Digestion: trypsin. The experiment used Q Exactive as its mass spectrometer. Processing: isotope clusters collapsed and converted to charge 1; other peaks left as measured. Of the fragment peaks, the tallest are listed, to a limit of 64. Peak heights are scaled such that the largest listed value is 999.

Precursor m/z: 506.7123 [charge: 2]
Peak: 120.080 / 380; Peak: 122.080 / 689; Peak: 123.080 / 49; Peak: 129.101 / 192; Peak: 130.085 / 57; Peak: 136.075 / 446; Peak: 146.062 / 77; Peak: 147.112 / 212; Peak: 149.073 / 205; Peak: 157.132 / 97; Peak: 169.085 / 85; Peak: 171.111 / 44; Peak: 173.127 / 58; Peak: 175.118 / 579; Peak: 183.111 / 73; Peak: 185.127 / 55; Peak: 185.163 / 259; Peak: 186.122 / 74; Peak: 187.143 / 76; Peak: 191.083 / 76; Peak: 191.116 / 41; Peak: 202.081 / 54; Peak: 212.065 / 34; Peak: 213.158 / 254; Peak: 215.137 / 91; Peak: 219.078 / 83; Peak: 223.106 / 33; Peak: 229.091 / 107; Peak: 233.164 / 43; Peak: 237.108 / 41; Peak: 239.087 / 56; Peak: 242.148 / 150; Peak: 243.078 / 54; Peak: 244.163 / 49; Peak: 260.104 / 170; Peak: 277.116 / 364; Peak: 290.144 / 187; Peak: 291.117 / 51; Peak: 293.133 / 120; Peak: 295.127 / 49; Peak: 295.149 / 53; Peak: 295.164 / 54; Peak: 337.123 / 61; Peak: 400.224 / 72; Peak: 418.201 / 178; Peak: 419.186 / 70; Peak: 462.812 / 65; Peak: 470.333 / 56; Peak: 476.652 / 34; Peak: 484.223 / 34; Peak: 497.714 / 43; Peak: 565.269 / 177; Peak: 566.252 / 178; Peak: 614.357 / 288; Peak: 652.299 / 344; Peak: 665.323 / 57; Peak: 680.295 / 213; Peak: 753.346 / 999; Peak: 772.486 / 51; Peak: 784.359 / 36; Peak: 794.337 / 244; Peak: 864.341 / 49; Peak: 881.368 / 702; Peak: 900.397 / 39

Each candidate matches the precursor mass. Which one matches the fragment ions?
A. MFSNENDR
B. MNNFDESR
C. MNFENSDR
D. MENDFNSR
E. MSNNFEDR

E

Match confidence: high, 99%
Fragment assignments: imm(F) at 120.080, y(1)+ at 175.118, a(2)+ at 191.083, b(2)+ at 219.078, y(2)+ at 290.144, y(3)+ at 419.186, y(4)+ at 566.252, y(5)+ at 680.295, y(6)+ at 794.337, y(7)-NH3+ at 864.341, y(7)+ at 881.368